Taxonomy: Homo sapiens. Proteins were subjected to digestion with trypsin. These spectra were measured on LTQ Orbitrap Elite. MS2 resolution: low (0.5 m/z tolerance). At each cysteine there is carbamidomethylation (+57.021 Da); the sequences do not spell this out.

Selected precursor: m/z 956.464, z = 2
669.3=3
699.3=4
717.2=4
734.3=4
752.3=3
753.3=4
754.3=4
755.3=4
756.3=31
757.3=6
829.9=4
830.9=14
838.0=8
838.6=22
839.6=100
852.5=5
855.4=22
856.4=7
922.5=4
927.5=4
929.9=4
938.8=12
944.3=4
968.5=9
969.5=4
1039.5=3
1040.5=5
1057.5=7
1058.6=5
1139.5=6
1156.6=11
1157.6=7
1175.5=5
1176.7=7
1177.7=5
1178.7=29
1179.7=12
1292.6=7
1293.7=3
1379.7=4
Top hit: FSPNSSNPIIVSCGWDK[+4.0251]
Estimated probability: 99%
PTMs: a SILAC label on K17
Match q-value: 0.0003
Taxon: Homo sapiens
Measured neutral mass: 1910.913 Da
Order taken from the database: F1-S2, P3-S5, P8-I9, C13-K17
Fragment ions: [(839.6, "y15++"), (756.3, "y6"), (1178.7, "y10"), (855.4, "y7"), (1179.7, "y10 isotope"), (1156.6, "b11"), (968.5, "y8"), (1057.5, "b10"), (856.4, "y7 isotope"), (1292.6, "y11"), (1157.6, "b11 isotope"), (757.3, "y6 isotope"), (1139.5, "b11-NH3"), (1040.5, "b10-NH3"), (1058.6, "b10 isotope"), (944.3, "b9"), (717.2, "b7-NH3"), (927.5, "b9-NH3"), (734.3, "b7"), (969.5, "y8 isotope"), (1379.7, "y12"), (1039.5, "b10-H2O"), (669.3, "y5"), (1293.7, "y11 isotope")]